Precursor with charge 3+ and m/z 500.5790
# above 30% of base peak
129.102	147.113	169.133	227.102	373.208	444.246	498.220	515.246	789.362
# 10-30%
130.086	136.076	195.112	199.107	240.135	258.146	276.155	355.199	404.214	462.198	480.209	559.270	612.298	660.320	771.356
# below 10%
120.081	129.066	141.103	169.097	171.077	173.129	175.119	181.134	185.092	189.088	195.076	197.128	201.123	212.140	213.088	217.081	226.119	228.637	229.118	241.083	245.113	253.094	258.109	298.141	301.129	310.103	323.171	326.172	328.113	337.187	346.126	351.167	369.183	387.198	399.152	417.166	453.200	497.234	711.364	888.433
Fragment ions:
147.113 → y1
276.155 → y2
373.208 → y3
444.246 → y4
559.270 → y5
660.320 → y6
789.362 → y7
888.433 → y8
258.146 → b2
515.246 → b4
612.298 → b5
711.364 → b6
129.102 → y1-18
130.086 → y1-17
355.199 → y3-18
771.356 → y7-18
240.135 → b2-18
185.092 → b3-18^2
497.234 → b4-18
498.220 → b4-17
298.141 → b5-17^2
141.103 → int(AP-28)
169.097 → int(AP)
169.133 → int(PV-28)
189.088 → int(TD-28)
197.128 → int(PV)
199.107 → int(PE-28)
201.123 → int(VE-28)
217.081 → int(TD)
226.119 → int(QP)
227.102 → int(PE)
229.118 → int(VE)
258.109 → int(EQ)
326.172 → int(PVE)
328.113 → int(ETD-18)
346.126 → int(ETD)
Best match: KEEQPVETDAPEK
Assignment confidence: firm, 99%
Monoisotopic mass: 1498.7151 Da; Precursor mass error: +0.0 ppm; Intensity explained: 79%; Bond coverage: 10 of 12; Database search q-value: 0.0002; Measured neutral mass: 1498.715 Da

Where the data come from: Protein cleavage by trypsin. Spectra were acquired by HCD fragmentation; the instrument was Q Exactive HF.